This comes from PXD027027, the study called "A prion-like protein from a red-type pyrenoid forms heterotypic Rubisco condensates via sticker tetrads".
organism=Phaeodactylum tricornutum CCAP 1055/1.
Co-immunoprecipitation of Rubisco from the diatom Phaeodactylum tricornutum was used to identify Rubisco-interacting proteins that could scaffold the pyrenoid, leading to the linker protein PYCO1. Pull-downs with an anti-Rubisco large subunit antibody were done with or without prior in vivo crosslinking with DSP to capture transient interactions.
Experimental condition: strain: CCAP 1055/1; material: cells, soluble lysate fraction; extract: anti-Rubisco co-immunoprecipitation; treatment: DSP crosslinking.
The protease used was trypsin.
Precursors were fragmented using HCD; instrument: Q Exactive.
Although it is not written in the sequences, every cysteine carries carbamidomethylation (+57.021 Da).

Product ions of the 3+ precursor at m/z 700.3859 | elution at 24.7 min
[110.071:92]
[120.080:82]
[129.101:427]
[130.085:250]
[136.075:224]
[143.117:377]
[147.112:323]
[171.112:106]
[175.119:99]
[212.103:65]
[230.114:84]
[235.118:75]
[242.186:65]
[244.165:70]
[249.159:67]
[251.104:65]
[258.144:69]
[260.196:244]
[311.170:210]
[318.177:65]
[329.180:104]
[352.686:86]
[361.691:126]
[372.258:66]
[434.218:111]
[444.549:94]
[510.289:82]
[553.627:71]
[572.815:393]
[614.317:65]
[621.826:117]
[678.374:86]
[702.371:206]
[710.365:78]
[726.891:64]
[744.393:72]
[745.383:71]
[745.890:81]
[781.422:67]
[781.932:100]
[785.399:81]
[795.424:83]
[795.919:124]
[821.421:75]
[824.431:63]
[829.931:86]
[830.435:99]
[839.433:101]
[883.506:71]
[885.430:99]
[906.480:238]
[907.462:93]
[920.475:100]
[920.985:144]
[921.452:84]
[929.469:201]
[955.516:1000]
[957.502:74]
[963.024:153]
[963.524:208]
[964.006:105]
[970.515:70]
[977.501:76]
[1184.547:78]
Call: AVSALRLEDMRIPHSYLK
Estimated probability: 0.99
Precursor error: +0.1 ppm
Intensity explained: 58%
Bonds covered: 9 of 17
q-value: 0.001
Source protein: Ribulose bisphosphate carboxylase large chain (rbcL, Q9TK52)
Residues: 133-150
Precursor neutral mass: 2098.136 Da
Marked peaks: b9+ 955.516, y1-H2O+ 129.101, y9++ 572.815, a2+ 143.117, y1+ 147.112, y1-NH3+ 130.085, y2+ 260.196, imm. Y 136.075, b4-H2O+ 311.170, b16++ 13C 920.985, b14++ 13C 795.919, b11++ 621.826, b2+ 171.112, b4+ 329.180, b16++ 920.475, b15-NH3++ 830.435, imm. H 110.071, b12++ 678.374, b15-H2O++ 829.931, b14++ 795.424, y4+ 510.289, int PH 235.118, y6+ 744.393, b3+ 258.144, y2-H2O+ 242.186, int SY 251.104